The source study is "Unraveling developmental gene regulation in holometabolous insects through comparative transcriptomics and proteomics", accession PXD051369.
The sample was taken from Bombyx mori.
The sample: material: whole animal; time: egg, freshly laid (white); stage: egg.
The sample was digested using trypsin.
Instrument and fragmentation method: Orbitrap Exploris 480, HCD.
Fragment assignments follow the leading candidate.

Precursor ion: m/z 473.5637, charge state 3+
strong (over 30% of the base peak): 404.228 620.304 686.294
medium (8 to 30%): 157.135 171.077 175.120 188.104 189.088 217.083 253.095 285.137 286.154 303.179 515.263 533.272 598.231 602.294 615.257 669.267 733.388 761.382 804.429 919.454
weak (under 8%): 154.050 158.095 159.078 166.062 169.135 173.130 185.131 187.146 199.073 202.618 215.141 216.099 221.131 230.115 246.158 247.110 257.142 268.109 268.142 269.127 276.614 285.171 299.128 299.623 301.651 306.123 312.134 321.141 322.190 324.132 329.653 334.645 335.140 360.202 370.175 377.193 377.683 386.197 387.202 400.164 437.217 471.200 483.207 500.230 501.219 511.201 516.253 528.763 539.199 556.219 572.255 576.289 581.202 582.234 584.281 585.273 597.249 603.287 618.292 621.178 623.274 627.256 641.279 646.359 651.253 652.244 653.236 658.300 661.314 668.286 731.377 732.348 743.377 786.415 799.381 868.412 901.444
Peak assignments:
y1+	175.120
y2+	303.179
y3+	404.228
y3++	202.618
y4+	533.272
y5+	620.304
y6+	733.388
y7+	804.429
y8+	919.454
y9++	528.763
y10++	602.294
b2+	216.099
b4+	500.230
b5+	615.257
b6+	686.294
b7+	799.381
y1-NH3+	158.095
y2-H2O+	285.171
y2-NH3+	286.154
y3-NH3+	387.202
y4-H2O+	515.263
y5-H2O++	301.651
y7-H2O+	786.415
y8-H2O+	901.444
b2-NH3+	199.073
b4-NH3+	483.207
b5-H2O+	597.249
b5-NH3+	598.231
b5-H2O++	299.128
b6-H2O+	668.286
b6-NH3+	669.267
b6-H2O++	334.645
b6-NH3++	335.140
a2+	188.104
a6+	658.300
internal AI-CO	157.135
internal AI	185.131
internal SE-CO	189.088
internal SE	217.083
internal TQ	230.115
internal HD	253.095
internal FH-CO	257.142
internal FH	285.137
internal HDA	324.132
internal FHD	400.164
internal HDAI	437.217
internal FHDA	471.200
Match: NTFHDAISETQR (very high, 99%)
PTMs: none
Molecular formula: C59H91N19O22
Calculated monoisotopic mass: 1417.6586 Da
Cleavages seen: 10 of 11
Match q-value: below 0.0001
Protein match: Egg-specific protein (693022, Q17219)
Protein's organism: Bombyx mori
Order taken from the database: N1-T2